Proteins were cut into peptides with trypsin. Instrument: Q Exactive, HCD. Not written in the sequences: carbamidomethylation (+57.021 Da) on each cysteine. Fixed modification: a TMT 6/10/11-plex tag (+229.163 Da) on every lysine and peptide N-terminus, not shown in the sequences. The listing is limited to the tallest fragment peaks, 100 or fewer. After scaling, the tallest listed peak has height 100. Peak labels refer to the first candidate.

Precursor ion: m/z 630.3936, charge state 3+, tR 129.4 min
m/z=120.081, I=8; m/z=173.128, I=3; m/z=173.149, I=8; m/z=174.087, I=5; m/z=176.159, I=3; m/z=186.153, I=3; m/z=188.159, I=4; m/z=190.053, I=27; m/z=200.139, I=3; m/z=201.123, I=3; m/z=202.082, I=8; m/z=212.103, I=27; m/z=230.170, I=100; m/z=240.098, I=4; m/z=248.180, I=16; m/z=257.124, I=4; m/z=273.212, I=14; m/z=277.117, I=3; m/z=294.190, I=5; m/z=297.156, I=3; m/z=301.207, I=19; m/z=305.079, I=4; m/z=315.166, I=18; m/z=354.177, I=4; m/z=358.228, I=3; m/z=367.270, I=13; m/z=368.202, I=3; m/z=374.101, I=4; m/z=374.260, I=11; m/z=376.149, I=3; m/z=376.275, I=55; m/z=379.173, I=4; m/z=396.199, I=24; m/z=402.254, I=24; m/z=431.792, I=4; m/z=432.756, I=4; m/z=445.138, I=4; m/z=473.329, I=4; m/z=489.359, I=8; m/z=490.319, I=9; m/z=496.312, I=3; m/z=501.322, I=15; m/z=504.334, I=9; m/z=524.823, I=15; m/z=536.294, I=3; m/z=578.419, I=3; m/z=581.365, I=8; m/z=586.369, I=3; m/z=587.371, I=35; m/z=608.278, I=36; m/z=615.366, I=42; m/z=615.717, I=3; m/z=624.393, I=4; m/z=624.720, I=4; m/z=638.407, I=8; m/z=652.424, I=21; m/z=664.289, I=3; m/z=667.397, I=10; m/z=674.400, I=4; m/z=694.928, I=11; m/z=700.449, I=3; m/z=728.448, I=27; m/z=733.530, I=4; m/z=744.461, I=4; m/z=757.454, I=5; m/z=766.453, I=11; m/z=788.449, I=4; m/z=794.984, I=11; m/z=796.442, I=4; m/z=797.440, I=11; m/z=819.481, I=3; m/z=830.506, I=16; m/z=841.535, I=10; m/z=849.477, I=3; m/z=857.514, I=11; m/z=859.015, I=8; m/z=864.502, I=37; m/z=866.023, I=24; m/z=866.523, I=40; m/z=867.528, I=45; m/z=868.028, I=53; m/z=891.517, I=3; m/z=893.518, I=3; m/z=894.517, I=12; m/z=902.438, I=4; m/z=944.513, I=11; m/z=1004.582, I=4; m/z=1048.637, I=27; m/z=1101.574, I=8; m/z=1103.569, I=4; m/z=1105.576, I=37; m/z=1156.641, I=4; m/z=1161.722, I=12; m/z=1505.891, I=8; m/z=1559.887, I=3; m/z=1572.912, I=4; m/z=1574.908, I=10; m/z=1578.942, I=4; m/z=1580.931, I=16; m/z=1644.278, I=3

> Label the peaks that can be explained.
- y1 +K, 376.275
- y2 +K, 733.530
- y2²⁺, 367.270
- y3²⁺ +E, 431.792
- y4²⁺ +E, 496.312
- y5 +G, 1048.637
- y5²⁺, 524.823
- y6 +L, 1161.722
- y6²⁺, 581.365
- y8²⁺ +NL, 694.928
- y9²⁺ +V, 744.461
- y10²⁺ +T, 794.984
- b1 +A, 301.207
- b2 +T, 402.254
- b3 +V, 501.322
- b4 +N, 615.366
- b5 +L, 728.448
- b6 +L, 841.535
- b9 +GEE, 1156.641
- b10²⁺ +K, 757.454
- a1, 273.212
- a2, 374.260
- a3, 473.329
- a4, 587.371
- precursor-H2O³⁺, 624.393
- precursor-NH3³⁺, 624.720
- int. TVN-H2O, 297.156
- int. TVN, 315.166
- cleaved tag, 230.170

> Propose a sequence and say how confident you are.
  ATVNLLGEEKK (prob. 0.99)